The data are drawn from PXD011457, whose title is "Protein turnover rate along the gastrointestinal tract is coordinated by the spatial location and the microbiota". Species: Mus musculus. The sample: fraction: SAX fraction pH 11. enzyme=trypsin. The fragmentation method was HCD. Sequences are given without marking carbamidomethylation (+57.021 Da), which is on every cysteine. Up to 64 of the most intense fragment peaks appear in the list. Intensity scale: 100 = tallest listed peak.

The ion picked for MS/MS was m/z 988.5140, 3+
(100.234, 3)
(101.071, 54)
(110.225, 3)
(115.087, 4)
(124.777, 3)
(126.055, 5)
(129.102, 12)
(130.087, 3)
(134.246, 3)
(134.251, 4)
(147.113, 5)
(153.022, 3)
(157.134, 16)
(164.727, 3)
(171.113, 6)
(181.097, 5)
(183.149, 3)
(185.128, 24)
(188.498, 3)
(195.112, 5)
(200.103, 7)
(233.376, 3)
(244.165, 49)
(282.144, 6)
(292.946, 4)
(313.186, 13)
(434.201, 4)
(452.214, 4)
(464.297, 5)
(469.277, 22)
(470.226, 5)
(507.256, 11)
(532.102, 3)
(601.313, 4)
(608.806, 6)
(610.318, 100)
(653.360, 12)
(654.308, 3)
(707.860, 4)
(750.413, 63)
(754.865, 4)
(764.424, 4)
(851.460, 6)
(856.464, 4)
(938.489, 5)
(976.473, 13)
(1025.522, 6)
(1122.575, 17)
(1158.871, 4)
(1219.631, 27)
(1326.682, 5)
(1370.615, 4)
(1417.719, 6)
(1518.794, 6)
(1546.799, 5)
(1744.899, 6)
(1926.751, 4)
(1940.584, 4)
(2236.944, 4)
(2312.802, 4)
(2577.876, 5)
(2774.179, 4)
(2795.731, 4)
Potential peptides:
#1 LAQPPLRPPSPMSSSPTPPSSTPPSPQPK: 90%
PTMs: none
Elemental formula: C131H211N35O41S
Monoisotopic mass: 2962.5222 Da
Share of listed intensity explained: 76%
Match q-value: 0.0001
Organism: Mus musculus
Neutral mass: 2962.520 Da
Residues the ladder does not order: L1-A2, P4-S15, P16-T17, P24-S25, P26-Q27
Annotated peaks: {"147.113": "y1", "244.165": "y2", "469.277": "y4", "653.360": "y6", "750.413": "y7", "851.460": "y8", "938.489": "y9", "1025.522": "y10", "1122.575": "y11", "1219.631": "y12", "610.318": "y12(2+)", "1417.719": "y14", "185.128": "b2", "313.186": "b3", "1546.799": "b15", "1744.899": "b17", "129.102": "y1-H2O", "130.087": "y1-NH3", "601.313": "y12-H2O(2+)", "157.134": "a2", "195.112": "internal PP", "200.103": "internal AQ", "282.144": "internal PPS", "464.297": "internal PPLR", "470.226": "internal PPSST", "507.256": "internal PPSPQ", "101.071": "Q immonium"}